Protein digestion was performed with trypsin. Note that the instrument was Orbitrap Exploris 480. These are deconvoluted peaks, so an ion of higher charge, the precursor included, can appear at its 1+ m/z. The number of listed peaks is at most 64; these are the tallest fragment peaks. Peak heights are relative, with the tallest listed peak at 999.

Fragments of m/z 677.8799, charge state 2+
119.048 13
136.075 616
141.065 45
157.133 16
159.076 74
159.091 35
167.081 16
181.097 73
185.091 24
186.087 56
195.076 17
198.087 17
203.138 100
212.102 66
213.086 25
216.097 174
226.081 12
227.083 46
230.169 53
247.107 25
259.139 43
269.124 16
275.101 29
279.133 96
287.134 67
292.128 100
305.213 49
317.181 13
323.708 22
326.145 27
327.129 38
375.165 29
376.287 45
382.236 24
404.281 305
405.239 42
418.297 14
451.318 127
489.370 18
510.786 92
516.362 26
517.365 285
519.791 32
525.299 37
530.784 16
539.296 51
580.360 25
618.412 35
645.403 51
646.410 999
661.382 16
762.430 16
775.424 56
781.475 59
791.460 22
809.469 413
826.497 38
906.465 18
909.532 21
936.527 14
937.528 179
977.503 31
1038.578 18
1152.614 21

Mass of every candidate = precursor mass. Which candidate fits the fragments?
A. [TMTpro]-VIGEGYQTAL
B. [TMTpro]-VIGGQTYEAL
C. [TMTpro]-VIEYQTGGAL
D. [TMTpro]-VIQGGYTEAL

The answer is C. The counts of b and y ions that match are 4 for A, 4 for B, 9 for C and 4 for D.

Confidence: 99%
Fragment ions: Y immonium 136.075 | internal TG-H2O 141.065 | internal TG 159.076 | internal GGA 186.087 | internal TGG-H2O 198.087 | y2 203.138 | internal TGG 216.097 | internal QTG-H2O 269.124 | internal QTG 287.134 | internal YQ 292.128 | tag ion 305.213 | y4 317.181 | a1 376.287 | b1 404.281 | a2 489.370 | b2 517.365 | a3 618.412 | b3 646.410 | a4 781.475 | b4-H2O 791.460 | b4 809.469 | a5 909.532 | b5 937.528 | b6 1038.578 | b8 1152.614